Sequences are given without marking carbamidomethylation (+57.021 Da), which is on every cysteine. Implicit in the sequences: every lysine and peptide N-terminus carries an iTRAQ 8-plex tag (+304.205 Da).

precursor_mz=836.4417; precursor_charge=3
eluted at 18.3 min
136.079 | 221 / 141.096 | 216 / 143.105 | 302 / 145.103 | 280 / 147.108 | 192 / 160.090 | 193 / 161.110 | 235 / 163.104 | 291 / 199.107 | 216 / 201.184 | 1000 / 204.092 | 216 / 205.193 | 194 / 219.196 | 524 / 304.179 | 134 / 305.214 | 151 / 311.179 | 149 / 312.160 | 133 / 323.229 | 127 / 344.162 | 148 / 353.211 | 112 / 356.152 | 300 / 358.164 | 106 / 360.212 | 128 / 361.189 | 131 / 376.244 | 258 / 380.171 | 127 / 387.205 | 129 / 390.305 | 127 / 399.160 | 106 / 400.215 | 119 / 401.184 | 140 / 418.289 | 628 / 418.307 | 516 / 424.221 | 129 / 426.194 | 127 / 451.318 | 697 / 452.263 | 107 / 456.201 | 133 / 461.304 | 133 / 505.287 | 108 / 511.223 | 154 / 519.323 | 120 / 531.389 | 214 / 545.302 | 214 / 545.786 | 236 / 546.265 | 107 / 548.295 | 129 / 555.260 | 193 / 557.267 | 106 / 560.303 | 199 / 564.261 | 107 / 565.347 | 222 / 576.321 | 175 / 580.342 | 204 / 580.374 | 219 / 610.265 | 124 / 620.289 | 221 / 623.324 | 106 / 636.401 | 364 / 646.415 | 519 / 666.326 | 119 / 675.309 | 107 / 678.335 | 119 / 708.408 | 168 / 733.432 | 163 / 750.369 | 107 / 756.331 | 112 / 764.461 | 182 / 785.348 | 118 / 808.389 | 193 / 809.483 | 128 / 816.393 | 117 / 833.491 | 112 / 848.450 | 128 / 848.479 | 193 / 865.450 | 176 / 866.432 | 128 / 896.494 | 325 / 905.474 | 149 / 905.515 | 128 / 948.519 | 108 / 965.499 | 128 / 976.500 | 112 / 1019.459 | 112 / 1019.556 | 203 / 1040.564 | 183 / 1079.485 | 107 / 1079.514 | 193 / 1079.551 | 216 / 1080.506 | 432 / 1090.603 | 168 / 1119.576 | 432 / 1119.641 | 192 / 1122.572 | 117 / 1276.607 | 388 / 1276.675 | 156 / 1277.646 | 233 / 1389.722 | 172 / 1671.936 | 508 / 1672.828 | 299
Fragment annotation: y1 (451.318), b1 (418.289), b3 (646.415), y7 (1119.576), y3 (636.401), b2 (531.389), y7(2+) (560.303), y4 (764.461), b4 (733.432), intact tag (305.214), a1 (390.305)
Sequence: IIDSNGNAADLPEEQANK
Chance of being right: 90%
Alternatives: none close
Modified residues: only the fixed ones | Chemical formula: C92[13C]14H175N29[15N]2O38 | Monoisotopic mass: 2506.3125 Da | Precursor error: -3.7 ppm | Backbone bonds with an ion: 8 of 17 | Source protein: Calcium-transporting ATPase (Ahy_B02g060083, A0A445AHT7) | Taxon: Arachis hypogaea | Stretches of unproven order: N5-L11, P12-E14, A16-N17

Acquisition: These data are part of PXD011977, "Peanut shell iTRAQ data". The specimen is from Arachis hypogaea. Sample conditions: run type: fraction series; material: shell; extract: high-pH reversed-phase peptide fraction; itraq channels: mixed treatment conditions. Protein cleavage by trypsin. The experiment used TripleTOF 5600 as its mass spectrometer.